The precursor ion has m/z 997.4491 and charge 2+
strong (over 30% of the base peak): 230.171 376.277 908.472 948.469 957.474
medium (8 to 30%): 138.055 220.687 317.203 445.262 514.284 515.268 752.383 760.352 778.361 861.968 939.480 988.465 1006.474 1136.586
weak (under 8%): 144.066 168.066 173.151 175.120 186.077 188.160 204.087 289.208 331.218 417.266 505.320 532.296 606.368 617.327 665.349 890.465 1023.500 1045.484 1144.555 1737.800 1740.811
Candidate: (+229.16)-SQS(+79.97)MDIDGVSC(+57.02)EK(+229.16)
Estimated confidence: 90%
Chemical formula: C72[13C]8H135N18[15N]2O32PS2; Mass error: -5.2 ppm; Matched intensity: 66%; Bond coverage: 9 of 12; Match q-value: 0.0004; Order not shown by the fragments: S3-D5, G8-V9
Ion assignments: 376.277 (y1 +K(+229.16)) | 505.320 (y2 +E) | 665.349 (y3 +C(+57.02)) | 752.383 (y4 +S) | 908.472 (y6 +GV) | 1023.500 (y7 +D) | 1136.586 (y8 +I) | 317.203 (b1 +(+229.16)-S) | 445.262 (b2 +Q) | 890.465 (y6-H2O) | 1006.474 (y7-NH3) | 514.284 (b3-H3PO4) | 760.352 (b5-H3PO4) | 1045.484 (b8-H3PO4) | 1144.555 (b9-H3PO4) | 289.208 (a1) | 417.266 (a2) | 948.469 (p-H3PO4 2+) | 230.171 (cleaved tag)

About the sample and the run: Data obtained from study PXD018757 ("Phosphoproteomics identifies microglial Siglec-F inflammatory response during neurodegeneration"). The sample comes from Mus musculus. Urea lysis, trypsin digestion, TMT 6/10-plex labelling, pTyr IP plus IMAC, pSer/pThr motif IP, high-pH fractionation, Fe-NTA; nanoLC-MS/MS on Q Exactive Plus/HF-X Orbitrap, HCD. Sample details: method: TMT labelled, phosphopeptide enrichment, LC-MS/MS. enzyme=trypsin. The fragments were produced by HCD.